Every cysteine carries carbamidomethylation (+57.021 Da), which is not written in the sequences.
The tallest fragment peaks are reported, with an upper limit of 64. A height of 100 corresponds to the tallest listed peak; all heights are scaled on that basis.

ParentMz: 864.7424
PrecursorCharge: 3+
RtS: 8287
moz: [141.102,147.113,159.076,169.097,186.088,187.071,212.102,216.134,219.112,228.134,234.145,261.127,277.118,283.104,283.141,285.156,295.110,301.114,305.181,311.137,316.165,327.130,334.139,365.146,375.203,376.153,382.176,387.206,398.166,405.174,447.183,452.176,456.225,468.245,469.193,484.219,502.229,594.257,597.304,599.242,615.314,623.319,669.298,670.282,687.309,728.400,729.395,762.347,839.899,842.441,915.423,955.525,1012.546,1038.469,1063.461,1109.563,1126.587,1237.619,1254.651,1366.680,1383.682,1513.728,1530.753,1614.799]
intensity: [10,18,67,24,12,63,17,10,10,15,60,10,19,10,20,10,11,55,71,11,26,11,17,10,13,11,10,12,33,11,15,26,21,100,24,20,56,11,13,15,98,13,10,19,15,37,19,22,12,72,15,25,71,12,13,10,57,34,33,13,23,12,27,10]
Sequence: DANPAFADLM(+15.99)FEQNGLNLFYASK [0.99]
Molecular formula: C117H170N28O37S | Calculated mass: 2591.2002 Da | Share of listed intensity explained: 86% | Backbone bonds with an ion: 18 of 22 | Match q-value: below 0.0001 | Protein: Major outer membrane protein (Bd0427, Q6MQN4) | Residues: 102-124 | Stretches of unproven order: D1-A2, A5-A7, D8-L9
What each peak is:
* 468.245 = y4
* 615.314 = y5
* 842.441 = y7
* 305.181 = y3
* 1012.546 = y9
* 159.076 = a2
* 187.071 = b2
* 234.145 = y2
* 1126.587 = y10
* 502.229 = internal-PAFAD
* 301.114 = b3
* 728.400 = y6
* 1237.619 = y11-NH3
* 1254.651 = y11
* 398.166 = b4
* 1530.753 = y13
* 452.176 = b5-NH3
* 316.165 = internal-PAF
* 955.525 = y8
* 169.097 = internal-PA
* 1383.682 = y12
* 283.141 = internal-ANP
* 670.282 = b7-NH3
* 277.118 = internal-FE
* 147.113 = y1
* 334.139 = internal-FAD
* 212.102 = internal-NP
* 599.242 = b6-NH3
* 915.423 = b9
* 228.134 = internal-LN
* 687.309 = b7
* 597.304 = y5-H2O
* 375.203 = internal-NLF
* 387.206 = internal-PAFA
* 1513.728 = y13-NH3
* 186.088 = internal-AN
* 376.153 = internal-DLM(+15.99)
* 311.137 = internal-FY
* 405.174 = internal-FEQ
* 295.110 = internal-M(+15.99)F
* 216.134 = y2-H2O
* 261.127 = internal-LM(+15.99)
* 141.102 = internal-PA-CO
* 1109.563 = y10-NH3
* 285.156 = internal-NGL
* 283.104 = b3-H2O
* 669.298 = b7-H2O
* 219.112 = internal-AF
* 382.176 = internal-FYA

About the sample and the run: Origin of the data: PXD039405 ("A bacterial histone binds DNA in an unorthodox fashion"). Conditions of this sample: organism: Bdellovibrio bacteriovorus; material: cells; extract: whole cell extract; method: Q Exactive, HCD, 120 min gradient. The digest was prepared with trypsin. Fragmentation = HCD.